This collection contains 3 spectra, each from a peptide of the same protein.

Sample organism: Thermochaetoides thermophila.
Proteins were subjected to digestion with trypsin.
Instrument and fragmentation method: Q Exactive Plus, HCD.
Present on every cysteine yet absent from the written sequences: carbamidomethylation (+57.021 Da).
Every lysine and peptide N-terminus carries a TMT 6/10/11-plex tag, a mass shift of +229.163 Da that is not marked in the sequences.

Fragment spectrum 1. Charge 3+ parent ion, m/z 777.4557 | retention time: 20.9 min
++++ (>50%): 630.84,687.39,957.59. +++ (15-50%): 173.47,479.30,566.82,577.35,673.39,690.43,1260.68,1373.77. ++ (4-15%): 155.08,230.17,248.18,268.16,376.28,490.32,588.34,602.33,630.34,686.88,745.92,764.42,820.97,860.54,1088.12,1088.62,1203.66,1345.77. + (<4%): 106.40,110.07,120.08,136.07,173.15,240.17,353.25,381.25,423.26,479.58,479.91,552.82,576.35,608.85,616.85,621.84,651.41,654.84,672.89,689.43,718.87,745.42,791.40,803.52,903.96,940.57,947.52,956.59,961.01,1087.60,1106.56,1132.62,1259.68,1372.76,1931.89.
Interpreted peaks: y1 376.28 | y2 490.32 | y3 577.35 | y4 690.43 | y5 803.52 | y6 860.54 | y7 957.59 | y7²⁺ 479.30 | b3²⁺ 423.26 | b6 1132.62 | b6²⁺ 566.82 | b7 1203.66 | b7²⁺ 602.33 | b8 1260.68 | b8²⁺ 630.84 | b9 1373.77 | b9²⁺ 687.39 | b11²⁺ 764.42 | b12²⁺ 820.97 | b8-H2O²⁺ 621.84 | a9 1345.77 | internal PG 155.08 | internal GIP 268.16 | internal IPGI 381.25 | whole tag 230.17
Possible peptides:
- KEEGTEAGIPGIISNK | 99%

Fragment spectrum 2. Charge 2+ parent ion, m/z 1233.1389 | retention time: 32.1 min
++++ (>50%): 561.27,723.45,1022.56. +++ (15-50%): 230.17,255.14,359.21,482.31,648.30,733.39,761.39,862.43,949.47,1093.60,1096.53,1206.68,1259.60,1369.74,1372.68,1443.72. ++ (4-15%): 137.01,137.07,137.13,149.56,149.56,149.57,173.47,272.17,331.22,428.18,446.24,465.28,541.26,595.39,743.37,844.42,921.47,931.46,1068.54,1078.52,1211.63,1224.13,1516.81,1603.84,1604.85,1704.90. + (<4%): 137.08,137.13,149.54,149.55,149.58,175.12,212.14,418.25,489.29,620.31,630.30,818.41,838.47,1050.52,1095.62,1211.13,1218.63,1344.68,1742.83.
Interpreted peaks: y1 175.12 | y2 272.17 | y4 482.31 | y5 595.39 | y7 723.45 | y8 838.47 | y10 1022.56 | y11 1093.60 | y12 1206.68 | y13 1369.74 | y14 1516.81 | y15 1603.84 | y16 1704.90 | b1 359.21 | b2 446.24 | b3 561.27 | b4 648.30 | b5 761.39 | b6 862.43 | b7 949.47 | b8 1096.53 | b9 1259.60 | b10 1372.68 | b11 1443.72 | b14 1742.83 | y2-NH3 255.14 | y4-NH3 465.28 | b4-H2O 630.30 | b5-H2O 743.37 | b6-H2O 844.42 | b7-H2O 931.46 | b8-H2O 1078.52 | a1 331.22 | a2 418.25 | a4 620.31 | a5 733.39 | a7 921.47 | a8 1068.54 | a10 1344.68 | p-H2O²⁺ 1224.13 | internal PSDGA 428.18 | internal PSDGAL 541.26 | whole tag 230.17 | y15 isotope 1604.85
Possible peptides:
- ESDSITSFYLAPSDGALPLPR | 99%

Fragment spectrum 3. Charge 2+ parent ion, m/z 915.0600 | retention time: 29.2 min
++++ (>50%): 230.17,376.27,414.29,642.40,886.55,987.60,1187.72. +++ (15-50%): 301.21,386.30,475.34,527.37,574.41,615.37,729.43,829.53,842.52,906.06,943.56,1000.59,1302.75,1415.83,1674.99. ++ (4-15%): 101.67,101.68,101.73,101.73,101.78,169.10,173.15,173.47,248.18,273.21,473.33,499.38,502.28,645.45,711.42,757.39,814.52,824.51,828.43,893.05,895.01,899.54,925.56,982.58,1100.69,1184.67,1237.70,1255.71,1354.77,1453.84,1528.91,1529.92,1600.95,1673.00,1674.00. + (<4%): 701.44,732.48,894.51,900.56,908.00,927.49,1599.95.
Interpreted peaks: y1 376.27 | y2 475.34 | y3 574.41 | y4 645.45 | y5 732.48 | y6 829.53 | y7 886.55 | y8 987.60 | y9 1100.69 | y10 1187.72 | y11 1302.75 | y12 1415.83 | y13 1528.91 | b1 301.21 | b2 414.29 | b3 527.37 | b4 642.40 | b5 729.43 | b6 842.52 | b7 943.56 | b8 1000.59 | b10 1184.67 | b11 1255.71 | b12 1354.77 | b13 1453.84 | b5-H2O 711.42 | b6-H2O 824.51 | b7-H2O 925.56 | b8-H2O 982.58 | b11-H2O 1237.70 | a1 273.21 | a2 386.30 | a3 499.38 | a5 701.44 | a6 814.52 | p-H2O²⁺ 906.06 | whole tag 230.17 | y13 isotope 1529.92
Possible peptides:
- AILDSLTGPSAVVK | 99%

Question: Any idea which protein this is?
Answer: nitric oxide dioxygenase (CTHT_0019520, G0S336, Chaetomium thermophilum).

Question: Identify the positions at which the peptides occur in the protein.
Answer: ESDSITSFYLAPSDGALPLPR (166-186), KEEGTEAGIPGIISNK (229-244), AILDSLTGPSAVVK (292-305).

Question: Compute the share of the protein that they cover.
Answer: 51 of its 421 residues (12%).